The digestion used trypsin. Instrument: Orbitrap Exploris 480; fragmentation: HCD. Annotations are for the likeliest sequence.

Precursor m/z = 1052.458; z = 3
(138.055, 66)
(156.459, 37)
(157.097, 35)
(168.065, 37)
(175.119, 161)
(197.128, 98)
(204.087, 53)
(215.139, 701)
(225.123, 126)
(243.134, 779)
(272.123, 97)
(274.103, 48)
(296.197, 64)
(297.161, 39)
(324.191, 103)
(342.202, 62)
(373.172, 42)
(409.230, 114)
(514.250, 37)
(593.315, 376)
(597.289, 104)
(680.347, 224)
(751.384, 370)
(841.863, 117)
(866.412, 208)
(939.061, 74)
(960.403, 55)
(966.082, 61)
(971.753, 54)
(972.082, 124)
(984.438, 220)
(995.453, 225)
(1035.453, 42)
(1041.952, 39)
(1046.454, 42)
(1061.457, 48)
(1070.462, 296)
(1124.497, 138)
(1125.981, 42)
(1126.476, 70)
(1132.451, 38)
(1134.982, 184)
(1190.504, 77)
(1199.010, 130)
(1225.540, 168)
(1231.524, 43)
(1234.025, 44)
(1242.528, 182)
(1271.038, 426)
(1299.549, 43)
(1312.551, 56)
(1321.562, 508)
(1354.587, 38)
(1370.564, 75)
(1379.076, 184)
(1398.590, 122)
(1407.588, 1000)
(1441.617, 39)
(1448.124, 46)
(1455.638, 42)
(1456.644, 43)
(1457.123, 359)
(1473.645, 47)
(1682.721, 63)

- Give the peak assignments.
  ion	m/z
int. VG	157.097
y1	175.119
a2	215.139
b2-H2O	225.123
b2	243.134
int. VGD	272.123
int. GDT	274.103
y5++	297.161
b3-H2O	324.191
b3	342.202
int. VGDT	373.172
y3	409.230
b5	514.250
y5	593.315
b6-H2O	597.289
y6	680.347
y7	751.384
y16++	841.863
y8	866.412
y28+++	971.753
y28+++ iso1	972.082
y18++	984.438
y9	995.453
y19++	1041.952
parent-H2O+++	1046.454
y20-H2O++	1061.457
y20++	1070.462
y10	1124.497
y21-H2O++	1125.981
y21-NH3++	1126.476
y21++	1134.982
y22-NH3++	1190.504
y22++	1199.010
y11	1225.540
y23-NH3++	1234.025
y23++	1242.528
y24++	1271.038
y25-H2O++	1312.551
y25++	1321.562
y12	1354.587
y26-NH3++	1370.564
y26++	1379.076
y27-H2O++	1398.590
y27++	1407.588
y13	1441.617
y28-H2O++	1448.124
b14-H2O	1455.638
b14-H2O iso1	1456.644
y28++	1457.123
b14	1473.645
y16	1682.721

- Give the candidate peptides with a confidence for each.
    ELVGDTGSQEGDREPSGSETEEDASPSPHR (prob. 99%)